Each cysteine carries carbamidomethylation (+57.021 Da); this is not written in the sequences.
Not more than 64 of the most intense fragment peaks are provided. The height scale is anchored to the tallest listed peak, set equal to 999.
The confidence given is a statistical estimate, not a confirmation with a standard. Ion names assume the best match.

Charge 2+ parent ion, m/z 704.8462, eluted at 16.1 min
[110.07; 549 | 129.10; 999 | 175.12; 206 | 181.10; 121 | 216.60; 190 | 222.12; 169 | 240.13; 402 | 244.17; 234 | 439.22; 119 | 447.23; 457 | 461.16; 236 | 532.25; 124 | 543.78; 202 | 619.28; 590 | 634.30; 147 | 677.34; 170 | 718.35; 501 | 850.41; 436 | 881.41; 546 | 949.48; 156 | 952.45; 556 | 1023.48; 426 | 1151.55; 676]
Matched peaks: y1 at 175.12, b2-H2O at 240.13, y4 at 447.23, y6 at 619.28, y7 at 718.35, y8 at 881.41, y9 at 952.45, y10 at 1023.48, y12 at 1151.55
Sequence: EKGAAAYVGDGTNR
Chance of being right: 0.99
Also possible: nothing close
Formula: C58H93N19O22; Monoisotopic mass: 1407.6743 Da; Share of listed intensity explained: 53%; Backbone bonds with an ion: 8 of 13; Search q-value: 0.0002; From protein: Oxidoreductase (FRAAL0422, Q0RTK1); Location: 193-206; Precursor neutral mass: 1407.678 Da; Residues the ladder does not order: E1-K2, G3-A4, G9-D10, G11-N13

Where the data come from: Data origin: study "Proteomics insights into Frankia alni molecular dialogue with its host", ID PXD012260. Sample from Frankia alni ACN14a. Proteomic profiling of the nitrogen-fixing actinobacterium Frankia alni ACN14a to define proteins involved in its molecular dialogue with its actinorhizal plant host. The sample: strain: ACN14a. enzyme=trypsin. Acquisition was done on Q Exactive.